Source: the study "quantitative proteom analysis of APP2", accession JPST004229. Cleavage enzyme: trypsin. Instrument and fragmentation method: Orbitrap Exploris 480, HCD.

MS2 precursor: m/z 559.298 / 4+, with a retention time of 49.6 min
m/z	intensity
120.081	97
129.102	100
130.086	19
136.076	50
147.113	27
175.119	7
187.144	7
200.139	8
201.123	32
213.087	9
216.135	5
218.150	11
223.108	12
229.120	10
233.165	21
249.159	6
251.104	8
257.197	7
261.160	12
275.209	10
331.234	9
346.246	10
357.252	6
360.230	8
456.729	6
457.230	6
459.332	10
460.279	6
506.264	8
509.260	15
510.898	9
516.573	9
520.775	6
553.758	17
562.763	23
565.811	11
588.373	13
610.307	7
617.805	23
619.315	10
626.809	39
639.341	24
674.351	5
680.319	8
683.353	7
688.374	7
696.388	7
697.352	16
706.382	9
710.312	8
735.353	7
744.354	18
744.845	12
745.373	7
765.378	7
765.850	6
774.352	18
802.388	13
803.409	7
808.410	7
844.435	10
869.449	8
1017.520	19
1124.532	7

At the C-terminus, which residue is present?
Lysine, i.e. K.

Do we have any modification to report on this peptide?
None to report.

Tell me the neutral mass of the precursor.
Take the m/z, subtract 1.00728, multiply what remains by 4, and you get 2233.163 Da.

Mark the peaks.
F immonium: 120.081
y1-H2O: 129.102
y1-NH3: 130.086
y1: 147.113
a2: 201.123
b2: 229.120
y3: 357.252
y8-NH3^2: 457.230
y9^2: 509.260
y10^2: 565.811
y11^2: 639.341
b6-NH3: 680.319
b6: 697.352
y7: 802.388
b7: 844.435
y9: 1017.520

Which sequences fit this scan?
1. DLKPENFLFLSKDENSPLK, 0.99

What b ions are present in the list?
b2, b6 and b7.